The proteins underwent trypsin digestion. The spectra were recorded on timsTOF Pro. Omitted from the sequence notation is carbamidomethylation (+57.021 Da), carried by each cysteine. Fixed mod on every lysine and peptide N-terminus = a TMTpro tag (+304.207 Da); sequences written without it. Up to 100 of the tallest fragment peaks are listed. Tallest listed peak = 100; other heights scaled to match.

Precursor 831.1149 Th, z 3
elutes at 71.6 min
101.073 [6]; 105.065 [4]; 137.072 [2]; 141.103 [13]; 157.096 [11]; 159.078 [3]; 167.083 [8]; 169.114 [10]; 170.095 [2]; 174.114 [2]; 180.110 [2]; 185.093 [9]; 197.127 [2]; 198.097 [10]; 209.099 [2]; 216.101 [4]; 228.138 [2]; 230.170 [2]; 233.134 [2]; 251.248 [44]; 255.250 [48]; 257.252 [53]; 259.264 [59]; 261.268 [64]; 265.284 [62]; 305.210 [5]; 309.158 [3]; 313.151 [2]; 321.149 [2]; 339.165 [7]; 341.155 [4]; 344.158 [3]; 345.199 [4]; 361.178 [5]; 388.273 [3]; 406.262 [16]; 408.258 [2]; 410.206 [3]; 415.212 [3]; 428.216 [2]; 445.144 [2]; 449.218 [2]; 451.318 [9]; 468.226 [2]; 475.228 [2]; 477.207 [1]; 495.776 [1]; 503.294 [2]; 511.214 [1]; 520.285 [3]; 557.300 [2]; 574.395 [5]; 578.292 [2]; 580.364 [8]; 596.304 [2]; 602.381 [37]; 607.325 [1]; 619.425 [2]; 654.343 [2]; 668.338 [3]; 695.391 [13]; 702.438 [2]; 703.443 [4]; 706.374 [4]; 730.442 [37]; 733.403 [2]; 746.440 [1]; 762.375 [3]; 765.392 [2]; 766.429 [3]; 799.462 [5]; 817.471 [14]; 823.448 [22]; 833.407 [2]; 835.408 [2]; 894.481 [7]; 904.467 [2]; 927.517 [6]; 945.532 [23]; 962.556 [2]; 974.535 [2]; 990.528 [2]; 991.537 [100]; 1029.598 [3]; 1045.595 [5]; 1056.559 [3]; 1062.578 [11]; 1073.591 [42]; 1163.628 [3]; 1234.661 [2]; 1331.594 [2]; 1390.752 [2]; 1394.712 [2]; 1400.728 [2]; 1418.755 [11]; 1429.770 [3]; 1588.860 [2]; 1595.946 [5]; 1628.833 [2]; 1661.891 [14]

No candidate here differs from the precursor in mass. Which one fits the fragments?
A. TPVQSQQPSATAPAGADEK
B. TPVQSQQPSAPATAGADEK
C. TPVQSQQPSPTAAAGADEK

Candidate A: TPVQSQQPSATAPAGADEK. The number of matched b and y ions is 18 for A, 15 for B and 14 for C.

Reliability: confident
Marked peaks: 991.537 y_7, 1073.591 b_7, 602.381 b_3, 730.442 b_4, 945.532 b_6, 823.448 y_5, 406.262 b_1, 817.471 b_5, 695.391 y_3, 1418.755 y_12, 157.096 PS-CO internal, 1062.578 y_8, 185.093 PS internal, 451.318 y_1, 167.083 PS-H2O internal, 580.364 y_2, 894.481 y_6, 927.517 b_6-H2O, 1045.595 a_7, 799.462 b_5-H2O, 574.395 a_3, 344.158 QSQ internal, 766.429 y_4, 668.338 PVQSQQ internal, 1056.559 b_7-NH3, 1429.770 b_11, 1163.628 y_9, 159.078 SA internal, 1400.728 y_12-H2O, 313.151 QPS internal, 1234.661 y_10, 428.216 PSATA internal, 765.392 y_13-NH3²⁺, 197.127 PV internal